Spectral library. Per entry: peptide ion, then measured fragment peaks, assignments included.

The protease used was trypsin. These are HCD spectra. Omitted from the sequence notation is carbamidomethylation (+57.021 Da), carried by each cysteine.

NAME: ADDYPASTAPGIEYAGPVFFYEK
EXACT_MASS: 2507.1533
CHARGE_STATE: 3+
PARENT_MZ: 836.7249
143.117,5
147.112,16 y1
155.082,22
159.076,6 a2
169.097,18
169.133,14
171.113,5
175.119,12
187.071,18 b2
197.128,16
199.180,15
207.112,7
215.139,7
226.118,14 internal APG
227.175,11
229.093,6
233.164,6
240.170,15
243.133,6
249.090,7
251.102,19
254.150,7 internal GPV
258.144,7 y2-18
261.159,7
265.119,13
268.165,13 internal PGI
272.123,14
276.155,6 y2
293.113,6
295.144,5
302.098,70 b3
325.189,5 internal AGPV
339.167,6
344.196,6 internal PVF
397.207,31 internal PGIE
437.166,21 a4
439.220,32 y3
465.165,15 b4
465.242,12 y7^2+
525.266,21 internal PASTAP
548.282,5
556.746,6
560.266,7
582.290,12
586.287,31 y4
638.353,10
668.349,5
703.361,17
733.355,50 y5
740.319,22
775.372,6
783.370,11 internal PVFFYE
808.901,6 y14^2+
821.346,6
824.421,18
832.413,14 y6
839.395,13
841.375,5
856.346,6
859.917,6
870.396,11
874.355,14 b9-18
883.436,12
889.426,6
892.369,19 b9
915.415,5
929.475,46 y7
931.493,7
933.456,13
971.438,15
972.460,5
978.467,5
984.472,17
986.496,100 y8
1031.507,5
1041.461,13
1048.478,16
1052.489,17
1057.536,50 y9
1066.517,5
1076.534,6
1084.525,7
1112.479,27
1115.534,12
1119.523,30
1134.513,6
1145.526,5
1165.570,5
1218.580,20
1220.607,30 y10
1221.591,24
1250.607,12
1268.586,6
1288.574,19 b13
1289.609,26
1290.569,27
1301.583,33
1349.651,18 y11
1402.700,6
1616.785,17 y14
//
Chance of being right: 0.99

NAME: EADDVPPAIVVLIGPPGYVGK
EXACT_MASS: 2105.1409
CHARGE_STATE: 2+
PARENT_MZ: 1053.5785
147.112,5 y1
169.097,4 internal PA
183.076,5 b2-18
186.087,3
186.123,8 y2-18
187.107,3 y2-17
201.087,3 b2
204.134,13 y2
214.118,7
229.118,4
231.061,9 internal DD
255.134,3
266.149,16 internal PPA
279.097,7
282.181,7 internal PAI
285.156,5
298.103,9 b3-18
299.170,5
302.098,7 internal ADD
303.202,11 y3
316.115,4 b3
330.130,4 internal DDV
351.240,11
353.219,3
361.245,3
367.125,5
373.171,3
379.233,29 internal PPAI
381.249,5 internal PAIV
385.135,6
395.119,6
399.199,4
408.140,6
413.127,19 b4-18
425.314,3 internal IVVL
431.141,22 b4
444.226,4
445.278,5
450.308,5
459.172,4
472.221,4
478.302,27 internal PPAIV
480.323,5
484.203,3
485.187,6
495.260,5
502.215,15 a5
512.201,3 b5-18
512.285,9
514.268,5 internal PPGYV
528.193,5
530.205,6 b5
549.378,3
571.286,8 internal PPGYVG
577.371,25 internal PPAIVV
589.302,4
593.405,5 internal PAIVVL
611.352,4
620.336,8 y6
662.461,4
684.373,3
690.455,27
699.385,4
717.392,51 y7
747.475,3
756.407,3
769.428,4
773.348,4
773.851,5
774.414,69 y8
788.976,85 y16^2+
789.478,100 y16^2+ 13C
803.537,26
809.368,3
829.879,3
860.561,15
887.498,23 y9
894.417,3
894.911,4
895.393,3
908.438,5 b9
1000.582,22 y10
1003.455,3
1071.588,3
1099.651,19 y11
1186.625,3
1198.722,18 y12
1274.759,4
1275.129,11
1276.652,6
1311.798,5 y13
1312.786,6
1373.827,5
1374.820,5
1382.839,4 y14
1421.731,3
1479.893,13 y15
1480.896,15 y15 13C
1576.944,56 y16
1577.948,67 y16 13C
//
Chance of being right: 0.99

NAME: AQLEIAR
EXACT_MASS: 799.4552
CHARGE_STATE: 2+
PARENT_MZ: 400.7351
143.117,4
147.112,1
155.081,3
157.133,1 internal IA-28
158.092,4 y1-17
166.050,13
172.108,3 a2
173.128,1
175.119,25 y1
183.076,28 b2-17
185.128,1 internal IA
186.123,1
196.144,2
197.128,4
200.103,35 b2
201.123,4
215.139,6 internal LE-28
225.123,1 internal LE-18
229.129,6 y2-17
243.134,10 internal LE
246.155,8 y2
251.140,1
268.167,1
299.139,2
312.178,2
313.186,3 b3
342.213,5 y3-17
354.163,3
356.212,12 y6-18^2+
359.240,22 y3
383.710,4
387.271,2
390.683,3
391.180,4
392.671,3
432.220,1
458.309,4
470.269,5 y4-18
488.210,1
488.282,38 y4
545.306,1
557.380,2
581.275,5
583.386,1
584.341,1 y5-17
601.263,1
601.287,1
601.366,100 y5
611.345,1
632.334,6
645.278,2
712.398,24 y6-17
//
Chance of being right: 0.99

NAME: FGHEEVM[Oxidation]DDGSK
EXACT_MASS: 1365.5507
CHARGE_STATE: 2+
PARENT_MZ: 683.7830
147.112,22 y1
195.088,17 internal GH
198.425,10
222.722,9
225.042,17
234.146,13 y2
256.687,10
267.107,20 internal HE
291.166,85 y3
324.141,19 b3-18
340.155,13
342.155,100 b3
359.031,13
406.193,80 y4
429.093,15
443.203,15 a4
467.231,15
471.195,30 b4
521.217,18 y5
525.269,99
536.630,14
549.737,98 y10-64^2+
557.363,18
578.249,29 y11-64^2+
581.736,92 y10^2+
600.239,42 b5
601.749,17
604.255,52 y6-64
610.247,27 y11^2+
651.785,96 parent-64^2+
680.889,16
699.316,25 b6
703.326,25 y7-64
767.329,16 y7
832.360,19
896.369,28 y8
961.401,88
1025.410,82 y9
1259.828,16
//
Chance of being right: 0.99

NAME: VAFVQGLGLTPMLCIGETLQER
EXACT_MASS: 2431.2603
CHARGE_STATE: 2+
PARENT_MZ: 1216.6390
142.372,2
143.117,2 a2
160.748,2
169.096,2
171.112,3 b2
172.074,2
175.119,4 y1
178.960,2
219.149,3 internal FV-28
223.750,2
224.718,2
228.134,4 internal VQ
229.100,2 internal PM
247.145,2 internal FV
270.180,2
273.160,8
299.172,4 internal QGL
318.181,31 b3
339.168,5
341.223,2
353.219,3
375.204,4 internal FVQ
389.256,5 a4
389.768,2
398.241,3 internal VQGL
417.250,5 b4
432.225,8 y3
446.239,4 internal AFVQ
452.251,4
474.272,3
485.311,3
528.279,2 b5-17
545.310,10 b5
551.317,3
552.314,3
553.308,2
571.331,3
602.333,3 b6
616.349,5
646.357,5 y5
670.387,5
673.986,3
681.678,3
715.411,3 b7
723.868,3 y12^2+
772.439,10 b8
773.426,3
832.415,14 y7
1048.614,3
1105.531,13 y9
1218.624,4 y10
1266.701,4
1446.709,100 y12
1503.720,9
1547.751,44 y13
1549.780,20
1660.844,14 y14
1717.860,43 y15
1718.869,50 y15 13C
1830.978,5 y16
1831.951,11
1858.781,3
1887.966,25 b18
1888.964,31 b18 13C
1999.010,9 y18-17
2015.993,4 y18
2016.987,12
//
Chance of being right: 0.99

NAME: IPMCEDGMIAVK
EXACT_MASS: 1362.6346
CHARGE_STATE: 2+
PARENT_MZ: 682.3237
141.102,2
143.081,2
143.118,2
147.113,32 y1
149.074,2
153.102,29
159.113,2
161.091,2
169.096,2
171.076,4
175.119,4
183.149,21 a2
185.127,2 internal IA
187.106,2
189.087,3
199.107,2
201.087,2
201.106,49 internal PM-28
201.124,4
211.144,23 b2
215.139,3
217.133,11
225.043,2
227.102,2
228.171,2 y2-18
229.100,27 internal PM
229.120,2
234.695,2
235.119,2
239.095,2
240.134,2
245.129,4
246.182,24 y2
258.144,4
281.516,2
281.547,2
284.160,21
290.082,2 internal CE
292.079,4 internal MC
299.062,3
302.170,4
317.218,26 y3
342.185,2 b3
361.135,3
373.194,3
389.130,18 internal PMC
405.106,3 internal CED
427.165,4
430.302,15 y4
473.265,3
476.276,2
488.219,2
503.229,2 y9-17^2+
511.736,9 y9^2+
517.174,3
518.173,14 internal PMCE
561.339,4 y5
577.259,3 y10^2+
577.758,3 y10^2+ 13C
593.171,8
616.778,3 y11-18^2+
618.362,21 y6
625.781,100 y11^2+
631.183,3
633.200,13 internal PMCED
651.369,3
672.209,2
690.226,3 internal PMCEDG
715.335,14
733.394,23 y7
735.390,3
745.263,11
757.368,2
777.283,3
788.873,3
789.368,3
803.283,3
821.260,22
834.420,3
845.430,2
858.346,4
862.436,33 y8
878.417,3
893.297,2
906.354,6 a8
908.339,4
934.343,36 b8
1004.442,3 y9-18
1005.382,16
1006.404,4
1022.465,81 y9
1047.412,4
1048.432,3
1057.548,4
1119.481,3
1153.501,58 y10
1155.496,17
1250.564,14 y11
1252.551,7
1365.656,3
//
Chance of being right: 0.99